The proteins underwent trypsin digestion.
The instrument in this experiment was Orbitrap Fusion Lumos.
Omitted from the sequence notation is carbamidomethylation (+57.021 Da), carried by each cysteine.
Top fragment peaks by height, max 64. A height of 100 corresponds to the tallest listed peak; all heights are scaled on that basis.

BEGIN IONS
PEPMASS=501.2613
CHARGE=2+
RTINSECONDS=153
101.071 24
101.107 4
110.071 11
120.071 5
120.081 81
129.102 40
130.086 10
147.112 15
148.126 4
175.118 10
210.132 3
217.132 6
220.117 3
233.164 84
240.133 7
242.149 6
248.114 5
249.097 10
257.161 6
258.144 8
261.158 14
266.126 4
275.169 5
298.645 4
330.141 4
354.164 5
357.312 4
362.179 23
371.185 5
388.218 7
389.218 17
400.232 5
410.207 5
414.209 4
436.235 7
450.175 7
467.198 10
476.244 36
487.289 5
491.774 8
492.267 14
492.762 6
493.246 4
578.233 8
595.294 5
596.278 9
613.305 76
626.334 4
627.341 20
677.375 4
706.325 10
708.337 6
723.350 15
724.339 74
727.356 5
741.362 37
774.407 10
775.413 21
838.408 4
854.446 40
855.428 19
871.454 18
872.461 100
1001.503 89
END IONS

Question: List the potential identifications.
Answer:
1) FLQHSNQK, confident, 99%

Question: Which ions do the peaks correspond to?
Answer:
147.112,y1
275.169,y2
476.244,y4
741.362,y6
371.185,y6^2+
854.446,y7
261.158,b2
389.218,b3
613.305,b5
727.356,b6
129.102,y1-H2O
130.086,y1-NH3
257.161,y2-H2O
258.144,y2-NH3
723.350,y6-H2O
724.339,y6-NH3
362.179,y6-H2O^2+
595.294,b5-H2O
596.278,b5-NH3
298.645,b5-NH3^2+
233.164,a2
242.149,LQ internal
266.126,QH internal
330.141,SNQ internal
467.198,QHSN internal
101.071,Q immonium
101.107,K immonium
110.071,H immonium
120.081,F immonium

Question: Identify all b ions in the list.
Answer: b2, b3, b5 and b6.

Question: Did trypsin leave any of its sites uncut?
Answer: It has none.